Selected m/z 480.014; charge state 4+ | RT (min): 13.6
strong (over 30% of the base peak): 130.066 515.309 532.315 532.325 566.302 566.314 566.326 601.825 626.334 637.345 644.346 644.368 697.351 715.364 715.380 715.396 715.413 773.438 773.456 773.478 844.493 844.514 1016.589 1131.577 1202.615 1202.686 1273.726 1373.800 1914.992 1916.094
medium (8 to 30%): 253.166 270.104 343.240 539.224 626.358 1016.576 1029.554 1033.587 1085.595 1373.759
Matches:
#1 LRSWTAADTAAQITQRK, 90%
Matched intensity: 32%; Order not shown by the fragments: L1-T5, T9-A10, Q12-I13, T14-K17
Identified fragments: y4 at 532.33, y6 at 773.46, y7 at 844.49, y9 at 1016.59, y10(2+) at 566.31, y11(2+) at 601.83, y12(2+) at 637.35, b5 at 644.35, b6 at 715.40, b2-NH3 at 253.17, b5-H2O at 626.33

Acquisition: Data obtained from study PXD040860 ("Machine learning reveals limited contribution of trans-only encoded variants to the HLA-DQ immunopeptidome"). The sample originates from Homo sapiens. Conditions of this sample: run type: fraction series; strain: IHW09052; material: HLA-homozygous B lymphoblastoid cells; medium: RPMI with 15% fetal bovine serum and sodium pyruvate; extract: HLA-DQ-bound peptides (SPVL3 antibody affinity eluate); fraction: RP-HPLC fraction 19. Digestion protocol: none (no protease). Instrument used: TripleTOF 5600.